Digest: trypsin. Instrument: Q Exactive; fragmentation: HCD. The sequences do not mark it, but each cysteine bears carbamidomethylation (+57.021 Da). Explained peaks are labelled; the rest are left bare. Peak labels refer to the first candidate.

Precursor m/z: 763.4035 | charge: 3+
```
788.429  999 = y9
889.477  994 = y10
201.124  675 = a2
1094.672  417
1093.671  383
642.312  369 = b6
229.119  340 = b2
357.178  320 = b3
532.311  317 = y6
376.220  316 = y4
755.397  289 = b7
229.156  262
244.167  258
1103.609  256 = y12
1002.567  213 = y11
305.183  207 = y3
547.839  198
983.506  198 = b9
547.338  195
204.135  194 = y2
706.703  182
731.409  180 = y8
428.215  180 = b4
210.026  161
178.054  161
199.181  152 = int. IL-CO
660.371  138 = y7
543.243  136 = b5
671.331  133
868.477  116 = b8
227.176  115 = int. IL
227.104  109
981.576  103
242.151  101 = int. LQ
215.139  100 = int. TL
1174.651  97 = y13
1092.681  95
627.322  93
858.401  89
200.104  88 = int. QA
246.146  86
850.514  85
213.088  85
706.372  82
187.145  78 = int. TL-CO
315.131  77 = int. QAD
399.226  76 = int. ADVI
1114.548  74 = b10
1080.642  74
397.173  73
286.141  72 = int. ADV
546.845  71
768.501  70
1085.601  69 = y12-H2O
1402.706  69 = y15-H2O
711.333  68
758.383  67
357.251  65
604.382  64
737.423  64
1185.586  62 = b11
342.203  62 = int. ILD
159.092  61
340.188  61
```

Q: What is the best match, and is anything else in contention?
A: DLQADVILDMATLTGAQGVATGK
Certainty: almost certain, 99%
Next best: none close

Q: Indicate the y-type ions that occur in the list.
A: y2, y3, y4, y6, y7, y8, y9, y10, y11, y12 and y13.

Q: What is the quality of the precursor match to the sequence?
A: The theoretical value, m/z 763.3983, yields a relative error of +6.9 ppm.

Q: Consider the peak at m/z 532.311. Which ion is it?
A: Assignment for m/z 532.311: y6, i.e. the last 6 residues (GVATGK), charge 1+.